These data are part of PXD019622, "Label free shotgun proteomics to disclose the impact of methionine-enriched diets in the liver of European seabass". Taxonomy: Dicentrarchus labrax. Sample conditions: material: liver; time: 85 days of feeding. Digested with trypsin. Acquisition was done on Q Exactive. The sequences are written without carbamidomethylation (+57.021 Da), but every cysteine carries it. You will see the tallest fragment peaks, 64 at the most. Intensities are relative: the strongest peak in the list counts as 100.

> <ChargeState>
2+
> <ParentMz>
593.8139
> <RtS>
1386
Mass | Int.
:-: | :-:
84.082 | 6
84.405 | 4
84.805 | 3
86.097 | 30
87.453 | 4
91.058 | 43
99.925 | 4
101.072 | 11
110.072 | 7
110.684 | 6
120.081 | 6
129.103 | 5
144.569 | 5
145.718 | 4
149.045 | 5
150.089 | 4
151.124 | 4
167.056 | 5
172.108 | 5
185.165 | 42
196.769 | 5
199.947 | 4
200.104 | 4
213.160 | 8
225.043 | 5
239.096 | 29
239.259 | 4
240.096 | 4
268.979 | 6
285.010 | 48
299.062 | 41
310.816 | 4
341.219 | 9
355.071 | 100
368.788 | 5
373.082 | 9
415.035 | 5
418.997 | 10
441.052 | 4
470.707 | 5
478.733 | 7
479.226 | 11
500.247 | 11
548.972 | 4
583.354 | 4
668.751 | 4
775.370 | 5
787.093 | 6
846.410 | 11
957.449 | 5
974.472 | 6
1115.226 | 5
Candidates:
#1 LVQAFQHTDK (prob. 90%)
Formula: C53H83N15O16 | Calculated monoisotopic mass: 1185.6142 Da | Precursor error: -0.8 ppm | Explained intensity: 30% | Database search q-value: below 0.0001 | Neutral mass: 1185.613 Da | Residues the ladder does not order: L1-V2, F5-Q6, H7-K10
Annotated peaks:
- y4+, 500.247
- y6+, 775.370
- y7+, 846.410
- y8+, 974.472
- b2+, 213.160
- b3+, 341.219
- y1-H2O+, 129.103
- y8-NH3+, 957.449
- y8-H2O++, 478.733
- y8-NH3++, 479.226
- a2+, 185.165
- Imm-K-NH3, 84.082
- Imm-L/I, 86.097
- Imm-Q, 101.072
- Imm-H, 110.072
- Imm-F, 120.081